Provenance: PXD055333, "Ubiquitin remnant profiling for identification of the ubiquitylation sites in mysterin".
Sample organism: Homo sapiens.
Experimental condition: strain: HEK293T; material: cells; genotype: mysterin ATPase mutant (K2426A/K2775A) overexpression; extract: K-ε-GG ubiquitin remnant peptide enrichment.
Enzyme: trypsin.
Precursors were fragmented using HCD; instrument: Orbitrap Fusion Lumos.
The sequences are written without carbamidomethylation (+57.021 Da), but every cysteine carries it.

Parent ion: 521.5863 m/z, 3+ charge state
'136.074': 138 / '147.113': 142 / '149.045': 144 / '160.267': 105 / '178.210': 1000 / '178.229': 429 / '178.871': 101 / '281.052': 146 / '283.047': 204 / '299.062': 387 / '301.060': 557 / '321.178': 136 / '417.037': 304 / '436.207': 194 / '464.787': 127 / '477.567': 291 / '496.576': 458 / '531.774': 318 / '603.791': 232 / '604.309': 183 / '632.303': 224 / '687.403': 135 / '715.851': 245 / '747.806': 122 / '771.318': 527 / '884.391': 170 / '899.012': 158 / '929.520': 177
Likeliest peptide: EAVK(+114.04)HIGYDDSSK (confidence 99%)
Monoisotopic mass: 1561.7372 Da | Share of listed intensity explained: 21% | Bond coverage: 6 of 12 | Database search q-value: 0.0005 | From protein: S-adenosylmethionine synthase isoform type-2 (MAT2A, P31153) | Residues: 85-97 | Taxon: Homo sapiens | Precursor neutral mass: 1561.737 Da | Stretches of unproven order: E1-V3, K4-H5, G7-D9
Peak identities:
y1 147.113
y3 321.178
y4 436.207
y7 771.318
y8 884.391
y10++ 632.303
Imm-Y 136.074